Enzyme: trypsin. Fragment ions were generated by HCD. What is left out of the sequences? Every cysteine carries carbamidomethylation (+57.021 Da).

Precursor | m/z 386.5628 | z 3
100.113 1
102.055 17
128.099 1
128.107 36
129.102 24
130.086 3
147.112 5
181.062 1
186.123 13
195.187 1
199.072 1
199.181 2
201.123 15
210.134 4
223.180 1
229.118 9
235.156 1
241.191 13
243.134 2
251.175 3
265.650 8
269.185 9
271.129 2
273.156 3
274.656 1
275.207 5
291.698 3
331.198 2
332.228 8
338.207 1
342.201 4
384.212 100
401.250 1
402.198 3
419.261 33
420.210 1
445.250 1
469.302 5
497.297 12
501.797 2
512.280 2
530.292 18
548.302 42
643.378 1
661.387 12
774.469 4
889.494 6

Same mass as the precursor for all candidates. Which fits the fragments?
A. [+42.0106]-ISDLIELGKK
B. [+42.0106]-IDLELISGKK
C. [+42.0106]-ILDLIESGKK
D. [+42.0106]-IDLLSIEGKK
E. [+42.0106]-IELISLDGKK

Answer: C, [+42.0106]-ILDLIESGKK. Matched fragment ions of the b and y series: 5 for A, 9 for B, 16 for C, 10 for D and 4 for E.

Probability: 0.99
Explained peaks:
imm E 102.055
a1 128.107
y1-H2O 129.102
y1-NH3 130.086
y1 147.112
int(GK) 186.123
int(LD-CO) 201.123
y4++ 210.134
int(LD) 229.118
a2 241.191
int(IE) 243.134
b2-H2O 251.175
y5-H2O++ 265.650
b2 269.185
int(SGK) 273.156
y5++ 274.656
y2 275.207
y6++ 331.198
y3 332.228
int(LDL) 342.201
b3 384.212
y4-H2O 401.250
int(ESGK) 402.198
y4 419.261
y8++ 445.250
a4 469.302
b4 497.297
y9++ 501.797
y5-H2O 530.292
y5 548.302
y6-H2O 643.378
y6 661.387
y7 774.469
y8 889.494